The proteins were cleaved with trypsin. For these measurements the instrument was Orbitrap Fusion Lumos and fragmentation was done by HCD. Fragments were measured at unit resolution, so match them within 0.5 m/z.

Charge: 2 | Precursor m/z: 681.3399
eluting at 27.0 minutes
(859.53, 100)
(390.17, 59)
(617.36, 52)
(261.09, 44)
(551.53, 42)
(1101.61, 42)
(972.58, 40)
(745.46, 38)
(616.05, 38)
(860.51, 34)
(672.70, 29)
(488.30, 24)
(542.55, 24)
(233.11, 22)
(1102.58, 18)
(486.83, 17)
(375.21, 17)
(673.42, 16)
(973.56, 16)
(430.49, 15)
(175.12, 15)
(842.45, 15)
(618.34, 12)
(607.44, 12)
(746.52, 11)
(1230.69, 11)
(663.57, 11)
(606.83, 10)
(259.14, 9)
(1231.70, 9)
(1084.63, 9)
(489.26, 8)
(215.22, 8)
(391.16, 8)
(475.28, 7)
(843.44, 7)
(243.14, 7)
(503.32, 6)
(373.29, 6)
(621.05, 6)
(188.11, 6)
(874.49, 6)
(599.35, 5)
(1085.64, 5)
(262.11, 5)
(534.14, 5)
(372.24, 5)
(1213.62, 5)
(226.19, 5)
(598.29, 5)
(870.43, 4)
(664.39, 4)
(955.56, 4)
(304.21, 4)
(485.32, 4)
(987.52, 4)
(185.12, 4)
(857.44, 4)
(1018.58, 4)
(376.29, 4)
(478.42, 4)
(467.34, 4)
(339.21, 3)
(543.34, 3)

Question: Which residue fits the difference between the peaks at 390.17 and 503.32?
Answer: Measured gap 113.15 versus residue mass 113.08: a match to leucine or isoleucine (L/I).

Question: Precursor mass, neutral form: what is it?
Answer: 1360.665 Da, obtained as 2 × (m/z − 1.00728).

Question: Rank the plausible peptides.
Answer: MEEINKELAER
Posterior probability: 99%

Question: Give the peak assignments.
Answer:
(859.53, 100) y7
(390.17, 59) b3
(617.36, 52) y5
(261.09, 44) b2
(551.53, 42) y9++
(1101.61, 42) y9
(972.58, 40) y8
(745.46, 38) y6
(616.05, 38) y10++
(860.51, 34) y7 13C
(672.70, 29) parent-H2O++
(488.30, 24) y4
(542.55, 24) y9-H2O++
(233.11, 22) a2
(1102.58, 18) y9 13C
(486.83, 17) y8++
(375.21, 17) y3
(673.42, 16) unknown
(973.56, 16) y8 13C
(430.49, 15) y7++
(175.12, 15) y1
(842.45, 15) y7-NH3
(618.34, 12) y5 13C
(607.44, 12) unknown
(746.52, 11) y6 13C
(1230.69, 11) y10
(663.57, 11) unknown
(606.83, 10) y10-H2O++
(259.14, 9) unknown
(1231.70, 9) y10 13C
(1084.63, 9) y9-NH3
(489.26, 8) y4 13C
(215.22, 8) unknown
(391.16, 8) b3 13C
(475.28, 7) a4
(843.44, 7) y7-NH3 13C
(243.14, 7) b2-H2O
(503.32, 6) b4
(373.29, 6) unknown
(621.05, 6) unknown
(188.11, 6) unknown
(874.49, 6) b7
(599.35, 5) unknown
(1085.64, 5) y9-NH3 13C
(262.11, 5) unknown
(534.14, 5) unknown
(372.24, 5) b3-H2O
(1213.62, 5) y10-NH3
(226.19, 5) unknown
(598.29, 5) unknown
(870.43, 4) unknown
(664.39, 4) unknown
(955.56, 4) y8-NH3
(304.21, 4) y2
(485.32, 4) b4-H2O
(987.52, 4) b8
(185.12, 4) unknown
(857.44, 4) b7-NH3
(1018.58, 4) unknown
(376.29, 4) y3 13C
(478.42, 4) unknown
(467.34, 4) unknown
(339.21, 3) unknown
(543.34, 3) unknown

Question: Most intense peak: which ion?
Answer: m/z 859.53 is labelled y7, which refers to the last 7 residues (NKELAER), charge 1+.

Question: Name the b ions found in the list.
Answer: b2, b3, b4, b7 and b8.